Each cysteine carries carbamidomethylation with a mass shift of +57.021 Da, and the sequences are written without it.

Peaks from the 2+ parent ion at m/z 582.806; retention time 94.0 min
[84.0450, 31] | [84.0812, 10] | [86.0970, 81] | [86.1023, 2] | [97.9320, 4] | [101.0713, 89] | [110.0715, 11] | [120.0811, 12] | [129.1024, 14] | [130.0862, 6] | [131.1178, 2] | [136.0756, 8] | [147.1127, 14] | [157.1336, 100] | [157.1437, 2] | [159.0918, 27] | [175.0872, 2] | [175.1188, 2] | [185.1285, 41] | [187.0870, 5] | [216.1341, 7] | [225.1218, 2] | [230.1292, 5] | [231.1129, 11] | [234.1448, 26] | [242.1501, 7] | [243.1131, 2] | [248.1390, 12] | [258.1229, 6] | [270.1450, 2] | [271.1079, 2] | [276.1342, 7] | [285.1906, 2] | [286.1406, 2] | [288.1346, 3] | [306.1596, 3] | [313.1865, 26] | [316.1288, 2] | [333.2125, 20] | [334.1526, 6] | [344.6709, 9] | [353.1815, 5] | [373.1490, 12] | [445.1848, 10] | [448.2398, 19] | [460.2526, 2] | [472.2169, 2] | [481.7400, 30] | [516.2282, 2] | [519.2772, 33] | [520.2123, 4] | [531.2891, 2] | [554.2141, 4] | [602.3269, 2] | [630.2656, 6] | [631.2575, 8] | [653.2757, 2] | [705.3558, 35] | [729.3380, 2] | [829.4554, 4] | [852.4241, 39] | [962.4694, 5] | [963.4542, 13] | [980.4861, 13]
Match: ALQFWADVSK, probability 0.99
Bonds covered: 8 of 9
Protein's organism: Nematostella vectensis
Precursor neutral mass: 1163.597 Da
Fragment matches: Q-NH3 immonium = 84.0450, K-NH3 immonium = 84.0812, L/I immonium = 86.0970, Q immonium = 101.0713, F immonium = 120.0811, y1-H2O = 129.1024, y1-NH3 = 130.0862, y1 = 147.1127, a2 = 157.1336, W immonium = 159.0918, b2 = 185.1285, y2-H2O = 216.1341, WA-CO internal = 230.1292, y2 = 234.1448, LQ internal = 242.1501, QF-CO internal = 248.1390, WA internal = 258.1229, QF internal = 276.1342, a3 = 285.1906, ADV internal = 286.1406, FW-CO internal = 306.1596, b3 = 313.1865, y3 = 333.2125, FW internal = 334.1526, y6-NH3^2+ = 344.6709, y6^2+ = 353.1815, WAD internal = 373.1490, y4 = 448.2398, b4 = 460.2526, WADV internal = 472.2169, y8-H2O^2+ = 481.7400, y5 = 519.2772, y6 = 705.3558, y7 = 852.4241, y8-H2O = 962.4694, y8-NH3 = 963.4542, y8 = 980.4861

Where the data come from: Sample species: Nematostella vectensis. The proteins were cleaved with trypsin. Peptides were fragmented with HCD and the spectra were recorded on Q Exactive.